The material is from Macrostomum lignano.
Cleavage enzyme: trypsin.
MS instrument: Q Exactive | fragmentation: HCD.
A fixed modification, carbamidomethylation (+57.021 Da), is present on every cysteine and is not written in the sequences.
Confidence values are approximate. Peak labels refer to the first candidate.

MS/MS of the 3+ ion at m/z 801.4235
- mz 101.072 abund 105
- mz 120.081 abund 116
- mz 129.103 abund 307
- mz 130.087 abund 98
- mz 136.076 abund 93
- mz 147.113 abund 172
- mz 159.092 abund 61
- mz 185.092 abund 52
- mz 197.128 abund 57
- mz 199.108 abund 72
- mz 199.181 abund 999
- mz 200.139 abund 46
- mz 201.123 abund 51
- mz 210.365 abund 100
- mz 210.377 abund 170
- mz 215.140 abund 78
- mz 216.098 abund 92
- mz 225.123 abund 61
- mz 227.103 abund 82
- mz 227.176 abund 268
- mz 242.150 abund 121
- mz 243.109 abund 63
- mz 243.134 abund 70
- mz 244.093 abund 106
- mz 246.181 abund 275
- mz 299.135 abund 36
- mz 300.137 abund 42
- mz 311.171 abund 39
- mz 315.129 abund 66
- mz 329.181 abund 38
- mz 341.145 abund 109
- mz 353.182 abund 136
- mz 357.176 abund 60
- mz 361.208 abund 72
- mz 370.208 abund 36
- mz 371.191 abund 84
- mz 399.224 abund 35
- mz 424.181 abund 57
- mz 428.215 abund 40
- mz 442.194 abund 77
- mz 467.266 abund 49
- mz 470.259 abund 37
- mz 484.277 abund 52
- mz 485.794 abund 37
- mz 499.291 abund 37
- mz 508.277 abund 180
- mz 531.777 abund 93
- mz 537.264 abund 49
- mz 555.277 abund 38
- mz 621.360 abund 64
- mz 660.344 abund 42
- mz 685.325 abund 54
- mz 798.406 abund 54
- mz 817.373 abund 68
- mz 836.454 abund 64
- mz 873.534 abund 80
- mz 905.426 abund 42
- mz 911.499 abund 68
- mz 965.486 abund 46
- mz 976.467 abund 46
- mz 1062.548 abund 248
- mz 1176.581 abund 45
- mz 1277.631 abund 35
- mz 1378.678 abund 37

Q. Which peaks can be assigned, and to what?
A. 147.113 (y1+ +K), 246.181 (y2+ +V), 361.208 (y3+ +D), 508.277 (y4+ +F), 621.360 (y5+ +I), 836.454 (y7+ +NT), 965.486 (y8+ +E), 1062.548 (y9+ +P), 531.777 (y9++), 1176.581 (y10+ +N), 1277.631 (y11+ +T), 1378.678 (y12+ +T), 227.176 (b2+ +LI), 399.224 (b4+ +GD), 470.259 (b5+ +A), 911.499 (b9+), 129.103 (y1-H2O+), 130.087 (y1-NH3+), 199.181 (a2+), 197.128 (int. LT-H2O), 199.108 (int. PE-CO), 200.139 (int. AK), 215.140 (int. LT), 216.098 (int. TN), 227.103 (int. PE), 242.150 (int. QL), 243.109 (int. NQ), 244.093 (int. EN), 311.171 (int. NTI-H2O), 315.129 (int. GDAA), 329.181 (int. NTI), 341.145 (int. NPE), 357.176 (int. IGDA), 442.194 (int. TNPE), 555.277 (int. PENTI), 101.072 (imm(Q)), 120.081 (imm(F))

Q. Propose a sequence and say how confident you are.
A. LIGDAAKNQLTTNPENTIFDVK 99%

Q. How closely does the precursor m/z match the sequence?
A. That is an error of -0.1 ppm, since the calculated m/z is 801.4236.